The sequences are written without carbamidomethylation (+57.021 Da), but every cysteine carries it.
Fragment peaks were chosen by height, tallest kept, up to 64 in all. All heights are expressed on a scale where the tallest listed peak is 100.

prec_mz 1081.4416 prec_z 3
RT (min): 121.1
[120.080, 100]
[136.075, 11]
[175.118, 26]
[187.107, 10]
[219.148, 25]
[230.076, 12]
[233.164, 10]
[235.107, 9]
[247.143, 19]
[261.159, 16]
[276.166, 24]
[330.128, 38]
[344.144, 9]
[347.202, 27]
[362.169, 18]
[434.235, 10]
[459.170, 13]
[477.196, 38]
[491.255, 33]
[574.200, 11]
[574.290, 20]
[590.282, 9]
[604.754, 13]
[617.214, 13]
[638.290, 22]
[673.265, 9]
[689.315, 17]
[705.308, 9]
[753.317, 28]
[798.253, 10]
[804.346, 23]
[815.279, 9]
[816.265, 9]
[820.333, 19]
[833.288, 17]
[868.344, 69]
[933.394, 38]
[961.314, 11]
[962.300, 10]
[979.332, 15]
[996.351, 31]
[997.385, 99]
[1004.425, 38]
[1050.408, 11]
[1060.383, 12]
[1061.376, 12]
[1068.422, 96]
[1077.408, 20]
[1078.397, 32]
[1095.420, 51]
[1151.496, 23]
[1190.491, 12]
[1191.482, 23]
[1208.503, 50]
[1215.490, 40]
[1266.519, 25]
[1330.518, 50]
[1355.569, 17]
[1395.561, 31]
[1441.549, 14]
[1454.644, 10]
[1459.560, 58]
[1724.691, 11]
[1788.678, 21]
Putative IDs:
  NDNGTDSEYVIFVDDVEDFAEDDM(ox)GSATR: firm, 99%
Mods: oxidation on M24 | Molecular formula: C134H196N34O58S | Theoretical neutral mass: 3241.3153 Da | Error: -3.8 ppm | Bond coverage: 21 of 28 | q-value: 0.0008 | Source protein: PEFG-CTERM sorting domain-containing protein (NVIE_013530, A0A060HPV9) | Order not fixed by the main ion series: N1-D2, N3-D6, S7-E8, D14-V16
Ion assignments:
[120.080, 100] imm. F
[136.075, 11] imm. Y
[175.118, 26] y1
[187.107, 10] none
[219.148, 25] int FV-CO
[230.076, 12] b2
[233.164, 10] int IF-CO
[235.107, 9] none
[247.143, 19] int FV
[261.159, 16] int IF
[276.166, 24] y2
[330.128, 38] int VDD
[344.144, 9] int DVE
[347.202, 27] y3
[362.169, 18] int FVD
[434.235, 10] y4
[459.170, 13] int DDVE
[477.196, 38] int FVDD
[491.255, 33] y5
[574.200, 11] none
[574.290, 20] y6-CH4SO
[590.282, 9] none
[604.754, 13] none
[617.214, 13] b6
[638.290, 22] y6
[673.265, 9] none
[689.315, 17] y7-CH4SO
[705.308, 9] none
[753.317, 28] y7
[798.253, 10] none
[804.346, 23] y8-CH4SO
[815.279, 9] b8-H2O
[816.265, 9] b8-NH3
[820.333, 19] none
[833.288, 17] b8
[868.344, 69] y8
[933.394, 38] y9-CH4SO
[961.314, 11] none
[962.300, 10] none
[979.332, 15] b9-NH3
[996.351, 31] b9
[997.385, 99] y9
[1004.425, 38] y10-CH4SO
[1050.408, 11] y10-H2O
[1060.383, 12] none
[1061.376, 12] none
[1068.422, 96] y10
[1077.408, 20] b10-H2O
[1078.397, 32] b10-NH3
[1095.420, 51] b10
[1151.496, 23] y11-CH4SO
[1190.491, 12] b11-H2O
[1191.482, 23] b11-NH3
[1208.503, 50] b11
[1215.490, 40] y11
[1266.519, 25] y12-CH4SO
[1330.518, 50] y12
[1355.569, 17] b12
[1395.561, 31] y13-CH4SO
[1441.549, 14] y13-H2O
[1454.644, 10] b13
[1459.560, 58] y13
[1724.691, 11] y16-CH4SO
[1788.678, 21] y16

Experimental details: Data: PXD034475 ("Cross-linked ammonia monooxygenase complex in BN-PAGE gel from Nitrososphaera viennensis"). The biological material was derived from Nitrososphaera viennensis EN76. Experimental condition: strain: EN76; material: membrane protein complex (ammonia monooxygenase band); treatment: DSSO cross-linking; medium: freshwater medium with ammonium chloride and pyruvate, continuous culture; extract: DDM membrane extract, BN-PAGE band 7. The peptides result from digestion with trypsin. Precursors were fragmented using HCD; instrument: Q Exactive HF.